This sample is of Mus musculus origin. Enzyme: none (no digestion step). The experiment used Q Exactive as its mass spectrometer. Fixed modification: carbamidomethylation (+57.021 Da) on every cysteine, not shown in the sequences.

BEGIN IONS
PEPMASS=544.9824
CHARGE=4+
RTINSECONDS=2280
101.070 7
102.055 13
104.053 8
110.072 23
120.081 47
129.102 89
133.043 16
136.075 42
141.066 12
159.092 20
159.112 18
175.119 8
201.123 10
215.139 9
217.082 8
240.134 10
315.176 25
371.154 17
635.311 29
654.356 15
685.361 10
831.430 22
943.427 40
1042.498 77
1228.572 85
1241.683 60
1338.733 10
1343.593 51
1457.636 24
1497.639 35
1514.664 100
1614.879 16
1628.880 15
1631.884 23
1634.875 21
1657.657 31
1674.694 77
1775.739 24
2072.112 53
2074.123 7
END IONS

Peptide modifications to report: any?
Negative.

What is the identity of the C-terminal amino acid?
R, arginine.

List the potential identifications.
NADTTCGNDWVCEHRWR
Chance of being right: 99%

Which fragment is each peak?
175.119 y1, 654.356 y4, 943.427 y6, 1042.498 y7, 1228.572 y8, 1343.593 y9, 1457.636 y10, 1514.664 y11, 1674.694 y12, 1775.739 y13, 1497.639 y11-NH3, 1657.657 y12-NH3, 217.082 int(DT), 102.055 immonium E, 110.072 immonium H, 133.043 immonium C(cam), 159.092 immonium W

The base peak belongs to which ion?
That's y11 at m/z 1514.664, in other words the last 11 residues (GNDWVCEHRWR), charge 1+.

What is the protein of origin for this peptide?
Pancreatic alpha-amylase 2a5 (Amy2a5, P00688), residues 385 to 401 (shared; other genes: 3).

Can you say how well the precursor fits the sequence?
The expected m/z is 544.9814, making the error +1.9 ppm.

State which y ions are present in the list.
y1, y4, y6, y7, y8, y9, y10, y11, y12 and y13.